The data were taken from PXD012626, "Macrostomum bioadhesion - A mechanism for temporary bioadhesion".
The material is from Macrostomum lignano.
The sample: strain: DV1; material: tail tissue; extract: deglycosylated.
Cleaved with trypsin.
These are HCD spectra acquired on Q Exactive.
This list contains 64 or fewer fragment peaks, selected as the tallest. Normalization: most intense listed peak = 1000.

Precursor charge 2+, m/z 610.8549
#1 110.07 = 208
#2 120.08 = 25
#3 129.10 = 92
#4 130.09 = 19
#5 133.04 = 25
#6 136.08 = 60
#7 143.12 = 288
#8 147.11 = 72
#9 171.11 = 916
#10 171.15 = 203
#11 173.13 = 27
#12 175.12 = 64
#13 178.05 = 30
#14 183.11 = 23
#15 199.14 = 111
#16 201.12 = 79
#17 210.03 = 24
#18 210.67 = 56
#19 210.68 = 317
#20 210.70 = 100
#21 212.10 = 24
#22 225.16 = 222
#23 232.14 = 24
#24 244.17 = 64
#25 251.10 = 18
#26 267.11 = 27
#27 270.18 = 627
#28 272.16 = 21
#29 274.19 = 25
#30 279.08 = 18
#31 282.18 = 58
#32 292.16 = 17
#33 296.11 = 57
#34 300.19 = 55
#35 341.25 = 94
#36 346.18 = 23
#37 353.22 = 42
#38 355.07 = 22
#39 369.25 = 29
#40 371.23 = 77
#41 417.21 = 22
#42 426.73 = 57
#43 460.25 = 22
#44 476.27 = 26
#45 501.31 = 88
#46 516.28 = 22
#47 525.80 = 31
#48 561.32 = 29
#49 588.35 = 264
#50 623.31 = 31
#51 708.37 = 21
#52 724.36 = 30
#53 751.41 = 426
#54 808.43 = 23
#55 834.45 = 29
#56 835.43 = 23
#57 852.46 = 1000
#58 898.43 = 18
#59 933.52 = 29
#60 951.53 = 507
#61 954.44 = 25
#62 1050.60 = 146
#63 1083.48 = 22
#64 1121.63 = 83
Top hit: VAVVTYSTRPK, 0.99
Mods: none
Chemical formula: C55H93N15O16
Calculated monoisotopic mass: 1219.6925 Da
Precursor mass error: +2.3 ppm
Bonds covered: 9 of 10
Precursor neutral mass: 1219.695 Da
Order not fixed by the main ion series: T8-R9
Identified fragments:
852.46  y(7)
171.11  b(2)
270.18  b(3)
951.53  y(8)
751.41  y(6)
143.12  a(2)
588.35  y(5)
171.15  VV-CO internal
1050.60  y(9)
199.14  VV internal
341.25  a(4)
129.10  y(1)-H2O
501.31  y(4)
1121.63  y(10)
201.12  VT internal
371.23  AVVT internal
147.11  y(1)
244.17  y(2)
136.08  imm Y
282.18  VVT-H2O internal
426.73  y(7)²⁺
300.19  VVT internal
525.80  y(9)²⁺
933.52  y(8)-H2O
834.45  y(7)-H2O
369.25  b(4)
561.32  y(10)²⁺
173.13  VT-CO internal
476.27  y(8)²⁺
183.11  VT-H2O internal
835.43  y(7)-NH3
130.09  y(1)-NH3
251.10  YS internal